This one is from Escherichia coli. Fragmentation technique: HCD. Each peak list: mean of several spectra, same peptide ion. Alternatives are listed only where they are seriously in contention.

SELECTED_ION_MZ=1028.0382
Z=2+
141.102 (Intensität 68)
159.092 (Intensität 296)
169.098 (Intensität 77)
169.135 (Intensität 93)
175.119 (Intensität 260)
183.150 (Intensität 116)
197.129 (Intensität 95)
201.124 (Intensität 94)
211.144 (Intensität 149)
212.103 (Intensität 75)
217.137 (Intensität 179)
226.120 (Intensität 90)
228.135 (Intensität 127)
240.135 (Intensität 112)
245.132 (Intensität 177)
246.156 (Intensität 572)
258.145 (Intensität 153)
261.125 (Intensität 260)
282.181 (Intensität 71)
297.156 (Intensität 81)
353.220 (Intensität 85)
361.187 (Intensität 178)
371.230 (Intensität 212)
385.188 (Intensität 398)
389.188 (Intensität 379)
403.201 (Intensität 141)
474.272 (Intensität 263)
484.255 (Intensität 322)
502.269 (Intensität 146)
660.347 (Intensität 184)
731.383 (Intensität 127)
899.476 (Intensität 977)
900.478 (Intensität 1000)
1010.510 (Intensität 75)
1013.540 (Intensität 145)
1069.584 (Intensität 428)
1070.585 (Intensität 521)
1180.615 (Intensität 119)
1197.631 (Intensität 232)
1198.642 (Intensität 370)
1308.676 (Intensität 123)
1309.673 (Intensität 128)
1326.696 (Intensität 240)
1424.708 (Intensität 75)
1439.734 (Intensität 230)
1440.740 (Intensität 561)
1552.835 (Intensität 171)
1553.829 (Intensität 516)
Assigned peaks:
int PA-CO: 141.102
Imm-W: 159.092
int PA: 169.098
y1: 175.119
int LP-CO: 183.150
int LP: 211.144
a2: 217.137
int PAA: 240.135
b2: 245.132
y2: 246.156
int SAV: 258.145
int LPA: 282.181
int LPAA: 353.220
y3: 361.187
int SAVL: 371.230
b4-H2O: 385.188
int MSAV: 389.188
b4: 403.201
y4: 474.272
b5-H2O: 484.255
b5: 502.269
y5: 660.347
y6: 731.383
y8: 899.476
y8 isotope: 900.478
y10: 1069.584
y10 isotope: 1070.585
y11-NH3: 1180.615
y11: 1197.631
y12-NH3: 1308.676
y12-NH3 isotope: 1309.673
y13: 1440.740
y14: 1553.829
Peptide candidates:
#1 LMSAVLN[+0.9840]QQGLPAAWLDAR: 0.95
PTMs: deamidation on N7
Molecular formula: C91H147N25O27S
Backbone bonds with an ion: 13 of 18
Protein match: Bifunctional aspartokinase/homoserine dehydrogenase 2 (metL, P00562)
Location: 136-154
Order not shown by the fragments: L1-M2, S3-A4, N7-Q8, G10-L11, P12-A13